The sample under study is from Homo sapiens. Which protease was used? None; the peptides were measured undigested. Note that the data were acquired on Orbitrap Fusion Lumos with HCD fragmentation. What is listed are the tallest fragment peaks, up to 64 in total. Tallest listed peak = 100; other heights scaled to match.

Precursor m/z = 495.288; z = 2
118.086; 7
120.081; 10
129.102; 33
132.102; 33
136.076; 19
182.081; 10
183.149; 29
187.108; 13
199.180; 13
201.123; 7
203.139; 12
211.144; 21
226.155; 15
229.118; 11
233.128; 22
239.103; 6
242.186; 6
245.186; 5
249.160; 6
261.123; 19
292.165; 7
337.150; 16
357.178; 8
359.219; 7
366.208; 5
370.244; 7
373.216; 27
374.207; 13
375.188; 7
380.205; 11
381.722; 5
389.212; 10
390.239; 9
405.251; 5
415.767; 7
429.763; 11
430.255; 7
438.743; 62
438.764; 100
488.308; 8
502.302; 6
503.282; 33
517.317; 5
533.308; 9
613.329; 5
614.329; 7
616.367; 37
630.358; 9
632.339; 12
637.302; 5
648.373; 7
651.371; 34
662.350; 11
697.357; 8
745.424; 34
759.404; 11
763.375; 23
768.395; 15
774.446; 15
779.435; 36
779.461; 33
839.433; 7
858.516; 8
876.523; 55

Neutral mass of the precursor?
Applying (m/z − 1.00728) × 2 yields 988.561 Da.

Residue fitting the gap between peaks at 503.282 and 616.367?
Subtraction gives 113.085, which matches the residue mass of leucine or isoleucine (L/I) (113.084).

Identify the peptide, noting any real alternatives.
LPYIKQEV - near certain

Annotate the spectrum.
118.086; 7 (y1)
120.081; 10 (unknown)
129.102; 33 (unknown)
132.102; 33 (unknown)
136.076; 19 (Imm-Y)
182.081; 10 (unknown)
183.149; 29 (a2)
187.108; 13 (unknown)
199.180; 13 (unknown)
201.123; 7 (unknown)
203.139; 12 (unknown)
211.144; 21 (b2)
226.155; 15 (unknown)
229.118; 11 (y2-H2O)
233.128; 22 (unknown)
239.103; 6 (unknown)
242.186; 6 (unknown)
245.186; 5 (unknown)
249.160; 6 (unknown)
261.123; 19 (unknown)
292.165; 7 (unknown)
337.150; 16 (unknown)
357.178; 8 (y3-H2O)
359.219; 7 (unknown)
366.208; 5 (unknown)
370.244; 7 (internal IKQ)
373.216; 27 (unknown)
374.207; 13 (b3)
375.188; 7 (y3)
380.205; 11 (unknown)
381.722; 5 (unknown)
389.212; 10 (unknown)
390.239; 9 (unknown)
405.251; 5 (internal YIK)
415.767; 7 (unknown)
429.763; 11 (unknown)
430.255; 7 (unknown)
438.743; 62 (y7^2)
438.764; 100 (unknown)
488.308; 8 (unknown)
502.302; 6 (internal PYIK)
503.282; 33 (y4)
517.317; 5 (unknown)
533.308; 9 (internal YIKQ)
613.329; 5 (unknown)
614.329; 7 (unknown)
616.367; 37 (y5)
630.358; 9 (internal PYIKQ)
632.339; 12 (unknown)
637.302; 5 (unknown)
648.373; 7 (unknown)
651.371; 34 (unknown)
662.350; 11 (unknown)
697.357; 8 (unknown)
745.424; 34 (unknown)
759.404; 11 (internal PYIKQE)
763.375; 23 (unknown)
768.395; 15 (unknown)
774.446; 15 (unknown)
779.435; 36 (y6)
779.461; 33 (unknown)
839.433; 7 (unknown)
858.516; 8 (unknown)
876.523; 55 (unknown)